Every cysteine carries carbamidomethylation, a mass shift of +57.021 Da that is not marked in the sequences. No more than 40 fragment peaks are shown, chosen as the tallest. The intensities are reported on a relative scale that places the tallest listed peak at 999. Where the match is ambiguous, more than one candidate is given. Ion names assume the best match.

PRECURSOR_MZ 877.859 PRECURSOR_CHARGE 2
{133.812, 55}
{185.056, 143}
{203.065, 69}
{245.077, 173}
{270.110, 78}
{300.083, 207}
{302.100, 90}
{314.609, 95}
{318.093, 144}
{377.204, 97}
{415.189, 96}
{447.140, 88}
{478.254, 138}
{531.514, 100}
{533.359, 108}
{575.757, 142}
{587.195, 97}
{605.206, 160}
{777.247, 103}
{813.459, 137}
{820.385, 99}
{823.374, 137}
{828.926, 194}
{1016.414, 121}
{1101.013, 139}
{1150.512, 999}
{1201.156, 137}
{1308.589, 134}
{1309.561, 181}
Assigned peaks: b2-H2O = 185.056, b2 = 203.065, int(DE) = 245.077, b3-H2O = 300.083, int(DEG) = 302.100, b3 = 318.093, y3 = 377.204, b4 = 447.140, y4 = 478.254, y10^2 = 575.757, b6-H2O = 587.195, b6 = 605.206, y7 = 823.374, y10 = 1150.512, y12 = 1308.589
What it could be:
#1 DSDEGTPTESEETTEK 0.90
Modified residues: none; Molecular formula: C68H107N17O37; Calculated monoisotopic mass: 1753.7014 Da; Bonds covered: 7 of 15; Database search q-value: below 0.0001; Measured neutral mass: 1753.703 Da

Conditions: enzyme=trypsin. Dissociation method: HCD.